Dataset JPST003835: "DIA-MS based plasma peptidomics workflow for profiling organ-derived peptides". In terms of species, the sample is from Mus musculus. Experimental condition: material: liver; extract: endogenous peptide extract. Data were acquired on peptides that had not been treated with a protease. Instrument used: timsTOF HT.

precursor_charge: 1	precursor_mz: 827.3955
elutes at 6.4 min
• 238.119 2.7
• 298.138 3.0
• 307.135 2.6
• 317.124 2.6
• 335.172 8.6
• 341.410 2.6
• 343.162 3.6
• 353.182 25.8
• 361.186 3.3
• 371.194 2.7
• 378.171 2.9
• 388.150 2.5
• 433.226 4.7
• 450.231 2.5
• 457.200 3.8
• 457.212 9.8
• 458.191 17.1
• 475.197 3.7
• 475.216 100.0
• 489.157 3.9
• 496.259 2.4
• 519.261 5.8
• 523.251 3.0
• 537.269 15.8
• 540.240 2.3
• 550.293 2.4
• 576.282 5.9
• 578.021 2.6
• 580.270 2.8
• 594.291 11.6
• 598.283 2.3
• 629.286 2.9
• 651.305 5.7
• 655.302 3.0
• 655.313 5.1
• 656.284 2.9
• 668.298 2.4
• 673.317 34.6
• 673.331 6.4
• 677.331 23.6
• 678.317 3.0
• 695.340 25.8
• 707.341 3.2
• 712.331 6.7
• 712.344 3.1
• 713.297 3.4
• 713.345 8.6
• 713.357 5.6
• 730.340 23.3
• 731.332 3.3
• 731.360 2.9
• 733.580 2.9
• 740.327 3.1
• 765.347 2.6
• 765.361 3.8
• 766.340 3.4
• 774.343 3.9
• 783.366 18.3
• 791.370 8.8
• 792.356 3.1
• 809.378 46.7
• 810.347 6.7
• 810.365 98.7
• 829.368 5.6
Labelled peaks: 475.216 [y5], 673.317 [y7 +PT], 730.340 [y8 +G], 353.182 [b4], 537.269 [b6 +PS], 594.291 [b7 +G], 695.340 [b8 +T], 458.191 [y5-NH3], 655.302 [y7-H2O], 712.331 [y8-H2O], 335.172 [b4-H2O], 519.261 [b6-H2O], 576.282 [b7-H2O], 677.331 [b8-H2O], 809.378 [precursor-H2O], 810.365 [precursor-NH3], 343.162 [int(TPSG)]
Rank 1: PGPTPSGTN
ID confidence: very high
Modifications: none; Formula: C34H54N10O14; Calculated monoisotopic mass: 826.3821 Da; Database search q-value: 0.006; Taxon: Mus musculus; Order not shown by the fragments: P3-T4, P5-S6